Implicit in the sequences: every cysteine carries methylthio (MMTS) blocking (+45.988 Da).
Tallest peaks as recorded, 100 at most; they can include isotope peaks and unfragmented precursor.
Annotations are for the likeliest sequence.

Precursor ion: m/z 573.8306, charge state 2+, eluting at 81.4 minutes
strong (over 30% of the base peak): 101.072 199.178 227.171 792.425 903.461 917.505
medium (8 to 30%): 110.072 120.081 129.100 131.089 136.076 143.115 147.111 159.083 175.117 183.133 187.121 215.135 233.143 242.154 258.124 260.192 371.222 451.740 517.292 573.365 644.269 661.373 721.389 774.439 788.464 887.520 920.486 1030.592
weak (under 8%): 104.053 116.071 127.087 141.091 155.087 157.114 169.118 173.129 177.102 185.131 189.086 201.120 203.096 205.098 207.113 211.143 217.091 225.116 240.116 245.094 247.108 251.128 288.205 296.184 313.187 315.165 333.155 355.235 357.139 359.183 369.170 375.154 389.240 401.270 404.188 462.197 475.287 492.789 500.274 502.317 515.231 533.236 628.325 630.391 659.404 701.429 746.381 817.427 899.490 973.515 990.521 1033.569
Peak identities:
y1: 147.11
y2: 260.19
y3: 389.24
y4: 517.29
y6: 721.39
y7: 792.43
y8: 920.49
y9: 1033.57
b2: 227.17
b3: 355.24
y4-NH3: 500.27
y8-NH3: 903.46
y8-H2O²⁺: 451.74
a2: 199.18
LQA internal: 313.19
GFQ internal: 333.16
GFQE internal: 462.20
imm Q: 101.07
imm F: 120.08
Peptide call: LLQAGFQELK
Assignment confidence: almost certain, 99%
Mods: none
Chemical formula: C53H87N13O15
Precursor error: +1.9 ppm
Intensity explained: 43%
Neutral mass: 1145.647 Da
Order taken from the database: G5-F6

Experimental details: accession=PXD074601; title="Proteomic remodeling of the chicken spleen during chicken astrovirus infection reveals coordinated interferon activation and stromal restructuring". The sample was prepared from Gallus gallus. Conditions of this sample: strain: specific-pathogen-free White Leghorn; material: spleen; time: 4 days post-infection. The protein sample was treated with trypsin for digestion. MS used: Q Exactive.